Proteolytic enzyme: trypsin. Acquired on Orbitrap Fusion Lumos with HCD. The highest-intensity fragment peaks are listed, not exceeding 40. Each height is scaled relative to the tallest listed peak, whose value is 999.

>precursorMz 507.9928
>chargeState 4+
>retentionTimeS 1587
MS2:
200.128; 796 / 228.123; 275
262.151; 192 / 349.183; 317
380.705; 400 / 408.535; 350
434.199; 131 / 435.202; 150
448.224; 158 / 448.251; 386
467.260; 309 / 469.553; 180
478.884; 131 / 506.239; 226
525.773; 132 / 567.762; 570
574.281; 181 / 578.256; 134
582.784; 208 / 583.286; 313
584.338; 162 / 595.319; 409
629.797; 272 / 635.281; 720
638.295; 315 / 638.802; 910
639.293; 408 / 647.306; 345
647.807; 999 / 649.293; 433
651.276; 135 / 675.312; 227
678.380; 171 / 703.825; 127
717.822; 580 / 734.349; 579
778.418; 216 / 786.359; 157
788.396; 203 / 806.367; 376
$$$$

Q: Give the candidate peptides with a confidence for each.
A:
- REYEIDGRDYHFVSSR (confidence 0.99)

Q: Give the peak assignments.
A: 262.151 [y2], 349.183 [y3], 408.535 [y10³⁺], 448.224 [y7²⁺], 448.251 [y4], 478.884 [b11³⁺], 567.762 [b9²⁺], 578.256 [b4], 595.319 [y5], 649.293 [b10²⁺], 717.822 [b11²⁺], 806.367 [b6]

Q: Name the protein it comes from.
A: Disks large homolog 4 (DLG4, P78352), residues 571 to 586.

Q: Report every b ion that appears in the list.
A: b4, b6, b9, b10 and b11.

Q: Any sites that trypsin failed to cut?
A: 2 missed, following R1 and R8.

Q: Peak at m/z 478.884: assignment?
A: Ion: b11³⁺. m/z: 478.884. Corresponds to the first 11 residues (REYEIDGRDYH), charge 3+.